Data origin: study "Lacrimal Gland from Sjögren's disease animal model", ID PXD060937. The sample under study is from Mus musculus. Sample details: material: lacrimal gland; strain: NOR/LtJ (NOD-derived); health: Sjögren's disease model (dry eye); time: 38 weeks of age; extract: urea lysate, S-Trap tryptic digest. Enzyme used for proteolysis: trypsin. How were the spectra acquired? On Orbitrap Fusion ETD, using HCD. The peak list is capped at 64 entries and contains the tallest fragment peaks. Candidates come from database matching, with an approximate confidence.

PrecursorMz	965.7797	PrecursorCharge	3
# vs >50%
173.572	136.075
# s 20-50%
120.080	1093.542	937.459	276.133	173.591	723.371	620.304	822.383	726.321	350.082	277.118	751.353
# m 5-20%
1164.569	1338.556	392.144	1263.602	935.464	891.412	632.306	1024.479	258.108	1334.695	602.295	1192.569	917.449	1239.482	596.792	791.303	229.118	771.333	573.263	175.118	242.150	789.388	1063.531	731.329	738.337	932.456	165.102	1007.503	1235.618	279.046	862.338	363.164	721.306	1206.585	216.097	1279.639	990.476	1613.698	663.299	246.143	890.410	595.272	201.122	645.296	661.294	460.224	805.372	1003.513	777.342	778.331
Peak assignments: 246.143 y2; 738.337 y6; 1007.503 y9; 276.133 b2; 363.164 b3; 620.304 b6; 751.353 b7; 822.383 b8; 935.464 b9; 1063.531 b10; 1192.569 b11; 1263.602 b12; 229.118 y2-NH3; 721.306 y6-NH3; 890.410 y8-H2O; 891.412 y8-NH3; 990.476 y9-NH3; 602.295 b6-H2O; 917.449 b9-H2O; 1164.569 a11; 350.082 EAC(+45.99) internal; 392.144 FED internal; 120.080 F immonium; 136.075 Y immonium
Shortlist:
1. FQSSAVMALQEAC(+45.99)EAYLVGLFEDTNL 0.90
Modifications: methylthio (MMTS) blocking on C13 | Monoisotopic mass: 2894.3177 Da | Mass error: -0.1 ppm | Bonds covered: 12 of 25 | Measured neutral mass: 2894.317 Da | Peptide ends: one end was not made by the enzyme | Stretches of unproven order: F1-Q2, S4-V6, C13-L17, V18-L20, F21-T24, N25-L26